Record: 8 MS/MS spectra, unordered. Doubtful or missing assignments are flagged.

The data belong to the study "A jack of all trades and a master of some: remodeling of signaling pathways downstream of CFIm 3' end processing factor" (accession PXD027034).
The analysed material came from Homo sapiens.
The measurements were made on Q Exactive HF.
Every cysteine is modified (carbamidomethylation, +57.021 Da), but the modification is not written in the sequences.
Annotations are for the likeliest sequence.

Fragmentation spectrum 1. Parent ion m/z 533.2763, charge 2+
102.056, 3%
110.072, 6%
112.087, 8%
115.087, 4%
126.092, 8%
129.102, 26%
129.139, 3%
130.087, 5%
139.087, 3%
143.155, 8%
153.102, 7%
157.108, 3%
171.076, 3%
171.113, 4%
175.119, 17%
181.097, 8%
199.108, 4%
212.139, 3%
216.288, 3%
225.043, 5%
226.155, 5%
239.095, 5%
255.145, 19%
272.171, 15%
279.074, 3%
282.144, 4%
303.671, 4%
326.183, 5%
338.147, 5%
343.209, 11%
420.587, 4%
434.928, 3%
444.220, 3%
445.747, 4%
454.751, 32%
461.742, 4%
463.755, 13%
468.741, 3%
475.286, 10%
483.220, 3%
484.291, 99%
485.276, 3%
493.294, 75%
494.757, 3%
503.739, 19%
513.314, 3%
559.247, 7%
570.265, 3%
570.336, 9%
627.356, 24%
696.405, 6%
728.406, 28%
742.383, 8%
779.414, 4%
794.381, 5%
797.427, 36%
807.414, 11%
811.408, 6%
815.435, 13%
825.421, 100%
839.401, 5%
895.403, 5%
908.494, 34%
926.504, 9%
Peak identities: no ion series assigned
Candidates: none found

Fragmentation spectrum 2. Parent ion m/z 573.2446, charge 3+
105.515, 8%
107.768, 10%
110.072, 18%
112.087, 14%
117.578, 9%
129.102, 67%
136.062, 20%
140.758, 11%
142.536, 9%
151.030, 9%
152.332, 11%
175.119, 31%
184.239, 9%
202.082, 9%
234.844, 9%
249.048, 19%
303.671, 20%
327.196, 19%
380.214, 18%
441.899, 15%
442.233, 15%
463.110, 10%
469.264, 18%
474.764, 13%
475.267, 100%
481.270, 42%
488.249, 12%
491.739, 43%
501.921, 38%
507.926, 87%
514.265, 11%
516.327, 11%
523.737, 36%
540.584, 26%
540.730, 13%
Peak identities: no ion series assigned
Candidates: unknown

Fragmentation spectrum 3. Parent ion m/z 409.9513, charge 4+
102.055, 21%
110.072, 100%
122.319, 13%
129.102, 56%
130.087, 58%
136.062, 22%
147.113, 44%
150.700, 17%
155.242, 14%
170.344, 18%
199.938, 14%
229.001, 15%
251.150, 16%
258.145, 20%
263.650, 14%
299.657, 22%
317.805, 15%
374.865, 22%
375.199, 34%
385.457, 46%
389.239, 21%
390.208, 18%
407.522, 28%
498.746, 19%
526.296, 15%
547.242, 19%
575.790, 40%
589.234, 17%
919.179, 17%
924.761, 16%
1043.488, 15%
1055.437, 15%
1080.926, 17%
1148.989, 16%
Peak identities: no ion series assigned
Candidates: unassigned

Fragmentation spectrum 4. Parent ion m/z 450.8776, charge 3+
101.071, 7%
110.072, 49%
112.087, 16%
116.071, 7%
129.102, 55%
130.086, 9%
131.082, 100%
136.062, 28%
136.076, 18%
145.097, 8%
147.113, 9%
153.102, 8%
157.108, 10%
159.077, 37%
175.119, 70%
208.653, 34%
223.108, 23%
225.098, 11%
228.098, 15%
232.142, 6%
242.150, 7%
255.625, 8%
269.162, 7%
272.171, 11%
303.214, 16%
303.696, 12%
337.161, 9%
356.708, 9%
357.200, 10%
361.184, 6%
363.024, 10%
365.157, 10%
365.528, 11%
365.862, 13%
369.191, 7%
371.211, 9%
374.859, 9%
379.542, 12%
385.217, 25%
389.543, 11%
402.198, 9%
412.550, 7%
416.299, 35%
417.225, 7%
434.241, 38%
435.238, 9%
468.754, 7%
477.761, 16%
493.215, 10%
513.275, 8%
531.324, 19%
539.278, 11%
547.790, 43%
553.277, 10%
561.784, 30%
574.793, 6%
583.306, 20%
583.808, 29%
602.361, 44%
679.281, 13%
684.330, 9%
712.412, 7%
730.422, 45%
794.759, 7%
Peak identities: 112.09: imm. R-17; 131.08: a2; 157.11: y1-18; 159.08: b2; 175.12: y1; 208.65: y3(2+); 303.21: y2; 416.30: y3; 547.79: y9-98(2+)
Candidates:
1. GTLS[Phospho]SNKS[Phospho]LKR [0.35]
2. GTLSS[Phospho]NKS[Phospho]LKR [0.30]
3. GTLS[Phospho]S[Phospho]NKSLKR [0.30]
These differ only in where the modification sits.

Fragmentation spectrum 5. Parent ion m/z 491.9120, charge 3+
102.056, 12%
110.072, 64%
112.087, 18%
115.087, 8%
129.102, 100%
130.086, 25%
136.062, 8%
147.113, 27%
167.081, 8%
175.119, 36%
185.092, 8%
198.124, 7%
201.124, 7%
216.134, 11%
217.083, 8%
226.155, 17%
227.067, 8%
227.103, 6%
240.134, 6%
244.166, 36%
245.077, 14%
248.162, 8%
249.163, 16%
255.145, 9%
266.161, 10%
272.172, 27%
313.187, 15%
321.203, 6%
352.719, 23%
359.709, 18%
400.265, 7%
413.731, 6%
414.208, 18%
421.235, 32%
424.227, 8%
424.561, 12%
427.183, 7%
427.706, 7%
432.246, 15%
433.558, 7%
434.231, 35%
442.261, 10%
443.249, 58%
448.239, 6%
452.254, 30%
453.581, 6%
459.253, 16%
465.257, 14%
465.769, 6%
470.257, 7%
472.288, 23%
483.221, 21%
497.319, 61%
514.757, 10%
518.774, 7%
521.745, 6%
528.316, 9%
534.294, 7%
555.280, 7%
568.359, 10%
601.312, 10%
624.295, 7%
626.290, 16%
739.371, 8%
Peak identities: no ion series assigned
Candidates: unassigned

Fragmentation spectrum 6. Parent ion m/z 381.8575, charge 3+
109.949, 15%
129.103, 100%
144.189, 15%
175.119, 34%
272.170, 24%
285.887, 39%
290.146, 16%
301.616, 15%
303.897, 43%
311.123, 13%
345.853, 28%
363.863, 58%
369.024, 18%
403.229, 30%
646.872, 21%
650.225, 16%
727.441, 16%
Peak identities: no ion series assigned
Candidates: unassigned

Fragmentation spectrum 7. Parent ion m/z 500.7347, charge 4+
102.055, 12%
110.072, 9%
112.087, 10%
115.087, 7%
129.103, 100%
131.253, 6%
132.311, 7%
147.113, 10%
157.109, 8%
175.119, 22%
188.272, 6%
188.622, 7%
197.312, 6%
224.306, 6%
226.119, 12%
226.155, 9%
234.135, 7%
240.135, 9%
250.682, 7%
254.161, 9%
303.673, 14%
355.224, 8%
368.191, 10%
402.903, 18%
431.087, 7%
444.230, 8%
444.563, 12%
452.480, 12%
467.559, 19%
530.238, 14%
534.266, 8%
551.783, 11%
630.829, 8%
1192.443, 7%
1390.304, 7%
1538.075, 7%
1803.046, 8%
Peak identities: no ion series assigned
Candidates: unassigned

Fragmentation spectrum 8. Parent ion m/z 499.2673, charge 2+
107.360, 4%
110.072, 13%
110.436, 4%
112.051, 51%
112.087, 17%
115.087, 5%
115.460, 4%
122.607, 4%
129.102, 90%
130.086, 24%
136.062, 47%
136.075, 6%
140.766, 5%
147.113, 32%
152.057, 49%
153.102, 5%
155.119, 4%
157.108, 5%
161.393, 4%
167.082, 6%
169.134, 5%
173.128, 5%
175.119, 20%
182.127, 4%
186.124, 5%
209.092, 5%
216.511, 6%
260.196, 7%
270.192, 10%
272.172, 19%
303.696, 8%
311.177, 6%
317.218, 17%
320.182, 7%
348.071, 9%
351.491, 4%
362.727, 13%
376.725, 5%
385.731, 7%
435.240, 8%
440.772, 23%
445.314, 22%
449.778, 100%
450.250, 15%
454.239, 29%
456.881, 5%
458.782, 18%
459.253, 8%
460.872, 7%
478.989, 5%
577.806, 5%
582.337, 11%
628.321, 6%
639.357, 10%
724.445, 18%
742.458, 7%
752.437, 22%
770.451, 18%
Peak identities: no ion series assigned
Candidates: no confident match